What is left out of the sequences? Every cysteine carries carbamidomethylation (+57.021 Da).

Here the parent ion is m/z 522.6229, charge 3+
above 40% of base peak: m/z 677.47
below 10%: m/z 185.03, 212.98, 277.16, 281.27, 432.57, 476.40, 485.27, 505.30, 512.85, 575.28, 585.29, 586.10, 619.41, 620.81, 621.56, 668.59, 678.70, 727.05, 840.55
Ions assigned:
668.59: y6
840.55: y8
585.29: y11^2
620.81: y12^2
677.47: y13^2
727.05: y14^2
Candidates:
1. IVLATVEGDVHDIGK, almost certain
PTMs: none
Explained intensity: 83%
Bond coverage: 6 of 14
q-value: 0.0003

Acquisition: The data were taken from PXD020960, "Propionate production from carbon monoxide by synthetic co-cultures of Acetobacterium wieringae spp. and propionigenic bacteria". The study's record names Acetobacterium wieringae and Anaerotignum neopropionicum DSM 3847. The sample: strain: Acetobacterium wieringae strain JM + Anaerotignum neopropionicum DSM 3847; material: cell pellet; treatment: carbon monoxide with 20 mM acetate; medium: basal medium with 1 mM formate, 0.1 g/L yeast extract, 20 mM acetate, CO/N2/CO2 (50:30:20) headspace; time: day 4; extract: SDS lysate, in-gel trypsin digest; fraction: gel slice 1. The peptides result from digestion with trypsin. MS2 spectra: CID, acquired on LTQ Orbitrap. The fragment scans are low resolution (about ±0.5 m/z).